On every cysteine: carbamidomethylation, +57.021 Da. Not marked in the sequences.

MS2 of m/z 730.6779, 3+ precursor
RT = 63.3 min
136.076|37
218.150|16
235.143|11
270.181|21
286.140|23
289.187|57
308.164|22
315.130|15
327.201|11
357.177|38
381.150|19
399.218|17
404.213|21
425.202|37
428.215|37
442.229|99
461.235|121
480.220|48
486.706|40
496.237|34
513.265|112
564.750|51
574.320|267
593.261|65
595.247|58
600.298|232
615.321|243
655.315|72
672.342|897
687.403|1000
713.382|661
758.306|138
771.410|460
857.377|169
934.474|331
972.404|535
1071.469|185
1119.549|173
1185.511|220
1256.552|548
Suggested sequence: NEHVDYVDVGGAYVGPTQNR [99%]
Formula: C94H140N28O33
Calculated mass: 2189.0138 Da
Mass error: -0.9 ppm
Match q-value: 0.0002
From protein: Amine oxidase [flavin-containing] A (MAOA, P21397)
Neutral mass: 2189.012 Da
Order taken from the database: N1-H3, P16-R20
Peak identities: 136.08 = immonium Y, 308.16 = y5++, 381.15 = b3, 480.22 = b4, 486.71 = b8++, 564.75 = b10++, 593.26 = b11++, 595.25 = b5, 615.32 = y5, 655.32 = y6-NH3, 672.34 = y6, 758.31 = b6, 771.41 = y7, 857.38 = b7, 934.47 = y8, 972.40 = b8, 1071.47 = b9, 1119.55 = y11, 1185.51 = b11, 1256.55 = b12

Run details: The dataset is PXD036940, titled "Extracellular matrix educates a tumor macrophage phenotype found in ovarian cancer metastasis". The sample derives from Homo sapiens. Sample details: clinical group: ovarian cancer metastasis; extract: ECM enrichment, urea solubilization, trypsin digest. Proteins were subjected to digestion with trypsin. The mass spectrometer used for acquisition was Q Exactive.